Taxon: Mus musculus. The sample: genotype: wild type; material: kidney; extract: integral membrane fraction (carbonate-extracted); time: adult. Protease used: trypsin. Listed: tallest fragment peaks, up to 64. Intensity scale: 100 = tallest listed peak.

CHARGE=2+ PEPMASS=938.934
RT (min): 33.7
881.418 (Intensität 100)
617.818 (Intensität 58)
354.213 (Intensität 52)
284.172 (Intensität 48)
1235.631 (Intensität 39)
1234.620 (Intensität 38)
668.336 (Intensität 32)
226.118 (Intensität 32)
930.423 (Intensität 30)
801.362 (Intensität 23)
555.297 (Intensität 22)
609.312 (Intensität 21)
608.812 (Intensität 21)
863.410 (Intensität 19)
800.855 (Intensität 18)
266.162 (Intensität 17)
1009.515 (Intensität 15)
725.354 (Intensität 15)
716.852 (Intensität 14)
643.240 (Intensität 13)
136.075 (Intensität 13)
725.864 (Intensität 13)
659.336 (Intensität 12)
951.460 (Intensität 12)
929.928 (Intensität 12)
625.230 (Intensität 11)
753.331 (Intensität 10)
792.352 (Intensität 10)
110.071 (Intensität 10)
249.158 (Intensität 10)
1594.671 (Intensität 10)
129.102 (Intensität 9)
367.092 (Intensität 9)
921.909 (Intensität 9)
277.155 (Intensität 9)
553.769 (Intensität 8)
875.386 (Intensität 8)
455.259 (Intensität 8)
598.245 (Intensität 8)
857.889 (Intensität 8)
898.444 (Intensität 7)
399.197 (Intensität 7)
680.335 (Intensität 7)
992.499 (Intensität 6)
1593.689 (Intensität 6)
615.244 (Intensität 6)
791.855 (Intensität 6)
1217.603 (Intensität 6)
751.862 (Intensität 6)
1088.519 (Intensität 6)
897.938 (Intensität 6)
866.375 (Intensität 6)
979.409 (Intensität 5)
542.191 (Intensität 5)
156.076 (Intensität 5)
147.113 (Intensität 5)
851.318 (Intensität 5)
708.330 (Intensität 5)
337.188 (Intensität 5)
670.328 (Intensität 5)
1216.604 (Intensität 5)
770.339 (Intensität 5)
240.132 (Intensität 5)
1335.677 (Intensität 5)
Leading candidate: YLC[+47.9847]NTPQKPNDRDHK - highly likely, 90%
Mods: trioxidation on C3
Molecular formula: C77H121N25O28S
Matched intensity: 85%
Bonds covered: 11 of 14
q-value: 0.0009
Protein match: Long-chain fatty acid transport protein 2 (Slc27a2, O35488)
Protein's organism: Mus musculus
Residues whose order the peaks leave open: Y1-L2, P6-Q7, P9-N10
Peak identities: y(7) = 881.418, y(10)^2+ = 617.818, internal-PQK = 354.213, y(2) = 284.172, y(10) isotope = 1235.631, y(10) = 1234.620, y(11)^2+ = 668.336, internal-PQ = 226.118, precursor-NH3^2+ = 930.423, y(13)^2+ isotope = 801.362, y(4) = 555.297, y(10)-NH3^2+ = 609.312, y(10)-H2O^2+ = 608.812, y(7)-H2O = 863.410, y(13)^2+ = 800.855, y(2)-H2O = 266.162, y(8) = 1009.515, y(12)^2+ = 725.354, y(12)-NH3^2+ = 716.852, b(5) = 643.240, Y immonium = 136.075, y(11)-H2O^2+ = 659.336, precursor-H2O^2+ = 929.928, b(5)-H2O = 625.230, y(13)-NH3^2+ = 792.352, H immonium = 110.071, a(2) = 249.158, y(1)-H2O = 129.102, internal-C[+47.9847]NT = 367.092, b(2) = 277.155, internal-TPQK = 455.259, y(3) = 399.197, internal-PQKPND = 680.335, y(8)-NH3 = 992.499, b(13) = 1593.689, a(5) = 615.244, y(13)-H2O^2+ = 791.855, y(10)-NH3 = 1217.603, b(8)-NH3 = 979.409, b(4) = 542.191, y(1) = 147.113, b(7)-NH3 = 851.318, y(5) = 670.328, y(10)-H2O = 1216.604, y(11) = 1335.677